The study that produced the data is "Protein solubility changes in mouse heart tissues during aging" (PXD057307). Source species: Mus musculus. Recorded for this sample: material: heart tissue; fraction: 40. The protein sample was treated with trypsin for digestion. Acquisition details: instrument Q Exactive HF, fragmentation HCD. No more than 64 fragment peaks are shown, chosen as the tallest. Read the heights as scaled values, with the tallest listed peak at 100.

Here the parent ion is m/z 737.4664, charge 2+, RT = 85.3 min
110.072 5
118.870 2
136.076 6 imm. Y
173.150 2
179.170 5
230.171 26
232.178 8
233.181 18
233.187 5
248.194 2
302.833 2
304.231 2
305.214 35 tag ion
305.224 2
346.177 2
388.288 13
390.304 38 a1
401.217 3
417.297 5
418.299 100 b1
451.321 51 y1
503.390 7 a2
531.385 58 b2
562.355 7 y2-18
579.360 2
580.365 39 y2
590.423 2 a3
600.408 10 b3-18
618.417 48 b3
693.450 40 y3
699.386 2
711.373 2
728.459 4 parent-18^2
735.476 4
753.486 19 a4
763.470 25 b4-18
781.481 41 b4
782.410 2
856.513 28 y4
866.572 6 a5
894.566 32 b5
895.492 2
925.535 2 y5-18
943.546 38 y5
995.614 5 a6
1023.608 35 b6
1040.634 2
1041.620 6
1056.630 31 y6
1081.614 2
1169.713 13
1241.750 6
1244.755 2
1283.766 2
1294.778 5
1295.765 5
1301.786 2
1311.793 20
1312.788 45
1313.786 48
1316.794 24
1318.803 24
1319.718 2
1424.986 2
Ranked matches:
1. (tmtpro)-LLSYLEK(tmtpro), 80%
2. (tmtpro)-LISYLEK(tmtpro), 15%
These differ only by I and L, which have the same mass.